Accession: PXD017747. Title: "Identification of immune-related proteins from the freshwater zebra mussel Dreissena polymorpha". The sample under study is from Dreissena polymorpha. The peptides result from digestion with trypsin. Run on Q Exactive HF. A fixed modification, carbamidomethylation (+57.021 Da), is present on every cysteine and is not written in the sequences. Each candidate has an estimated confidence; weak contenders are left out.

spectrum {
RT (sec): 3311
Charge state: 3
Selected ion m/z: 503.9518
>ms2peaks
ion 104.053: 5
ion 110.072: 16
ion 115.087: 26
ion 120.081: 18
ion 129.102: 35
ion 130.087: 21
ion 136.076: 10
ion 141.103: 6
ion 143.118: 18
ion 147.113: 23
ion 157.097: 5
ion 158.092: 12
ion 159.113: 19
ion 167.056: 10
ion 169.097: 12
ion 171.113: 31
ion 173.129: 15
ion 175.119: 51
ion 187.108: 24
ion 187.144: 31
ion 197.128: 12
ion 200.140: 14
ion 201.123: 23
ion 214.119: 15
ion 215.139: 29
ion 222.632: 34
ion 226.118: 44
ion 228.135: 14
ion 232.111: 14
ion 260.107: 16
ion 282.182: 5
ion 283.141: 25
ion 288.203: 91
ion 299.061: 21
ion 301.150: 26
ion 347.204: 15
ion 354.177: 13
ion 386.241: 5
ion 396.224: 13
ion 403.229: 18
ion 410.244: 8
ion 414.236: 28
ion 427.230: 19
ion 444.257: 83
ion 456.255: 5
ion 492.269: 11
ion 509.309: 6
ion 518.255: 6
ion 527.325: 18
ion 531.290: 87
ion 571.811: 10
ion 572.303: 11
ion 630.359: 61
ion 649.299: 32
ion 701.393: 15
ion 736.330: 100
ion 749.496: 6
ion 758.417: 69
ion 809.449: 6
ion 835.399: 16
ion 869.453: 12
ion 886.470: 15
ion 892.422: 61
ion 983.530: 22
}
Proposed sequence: ISVNLPQGAVSPATR
Chance of being right: 99%
Chemical formula: C65H112N20O21
Bonds covered: 11 of 14
Stretches of unproven order: I1-S2, V3-N4, A13-T14
Ions assigned:
internal-PA-CO	141.103
y1-NH3	158.092
internal-SV-CO	159.113
internal-PA	169.097
a2	173.129
y1	175.119
internal-SV	187.108
internal-NL-CO	200.140
b2	201.123
y4-NH3 2+	214.119
y4 2+	222.632
internal-PQ	226.118
internal-NL	228.135
b3-H2O	282.182
internal-PQG	283.141
internal-SVN	301.150
y3	347.204
internal-PQGA	354.177
a4	386.241
b4-H2O	396.224
b4	414.236
y4-NH3	427.230
y4	444.257
y10 2+	492.269
b5-H2O	509.309
b5	527.325
y5	531.290
y6	630.359
y7	701.393
y8	758.417
b8	809.449
y9-NH3	869.453
y9	886.470
y10	983.530
Probable second peptide in the scan: LGVSMDDLR, 2+, precursor 503.26. Ions: b2 171.113, y2 288.203, y3 403.229, y4 518.255, y5 649.299, y6 736.330, y7 835.399, y8 892.422